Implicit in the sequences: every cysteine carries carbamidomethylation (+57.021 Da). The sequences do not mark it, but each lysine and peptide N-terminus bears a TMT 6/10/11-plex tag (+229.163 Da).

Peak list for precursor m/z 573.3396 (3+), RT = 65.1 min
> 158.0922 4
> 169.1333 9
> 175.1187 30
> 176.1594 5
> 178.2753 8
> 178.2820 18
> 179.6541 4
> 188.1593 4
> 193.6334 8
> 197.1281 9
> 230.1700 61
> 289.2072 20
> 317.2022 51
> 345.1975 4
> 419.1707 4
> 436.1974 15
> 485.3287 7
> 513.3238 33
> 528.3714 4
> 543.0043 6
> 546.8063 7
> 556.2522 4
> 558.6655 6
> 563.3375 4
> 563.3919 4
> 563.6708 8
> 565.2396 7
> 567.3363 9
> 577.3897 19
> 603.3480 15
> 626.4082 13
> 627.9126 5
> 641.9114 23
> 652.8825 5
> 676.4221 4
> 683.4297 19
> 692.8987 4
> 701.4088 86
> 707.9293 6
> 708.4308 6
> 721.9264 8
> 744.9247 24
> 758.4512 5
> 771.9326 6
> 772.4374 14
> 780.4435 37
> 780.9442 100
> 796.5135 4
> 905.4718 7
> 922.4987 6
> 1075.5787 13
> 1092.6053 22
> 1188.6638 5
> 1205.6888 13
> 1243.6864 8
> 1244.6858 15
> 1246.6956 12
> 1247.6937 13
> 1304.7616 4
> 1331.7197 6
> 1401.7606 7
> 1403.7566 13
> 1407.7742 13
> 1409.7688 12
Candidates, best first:
1) SPVLGLKECTR | 99%
PTMs: only the fixed ones
Chemical formula: C69[13C]8H134N18[15N]2O21S
Calculated monoisotopic mass: 1716.9962 Da
Error: +0.4 ppm
Matched intensity: 58%
Cleavages seen: 10 of 10
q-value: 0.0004
Neutral mass: 1716.997 Da
Cleavage: one end was not made by the enzyme
Identified fragments: 158.09 (y1-NH3), 169.13 (internal-PV-CO), 175.12 (y1), 197.13 (internal-PV), 230.17 (tag ion), 289.21 (a1), 317.20 (b1), 419.17 (y3-NH3), 436.20 (y3), 485.33 (a3), 513.32 (b3), 528.37 (internal-GLK), 546.81 (y7++), 565.24 (y4), 567.34 (precursor-H2O+++), 577.39 (b7++), 603.35 (y8++), 626.41 (b4), 641.91 (b8++), 652.88 (y9++), 683.43 (b5), 692.90 (y10-NH3++), 701.41 (y10++), 721.93 (b9++), 796.51 (b6), 905.47 (y5-NH3), 922.50 (y5), 1075.58 (y7-NH3), 1092.61 (y7), 1188.66 (y8-NH3), 1205.69 (y8), 1304.76 (y9)

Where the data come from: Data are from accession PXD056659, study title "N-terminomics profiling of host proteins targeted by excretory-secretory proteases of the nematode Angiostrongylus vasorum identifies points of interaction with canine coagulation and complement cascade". Organisms in this study: Canis lupus familiaris and Angiostrongylus vasorum. The sample: material: serum; health: healthy; tmt channels: Angiostrongylus vasorum ESP-treated and PBS control, 5 dogs each; extract: post-polymer N-terminal peptides (TAILS). enzyme=trypsin. MS2 spectra: HCD, acquired on Orbitrap Fusion Lumos.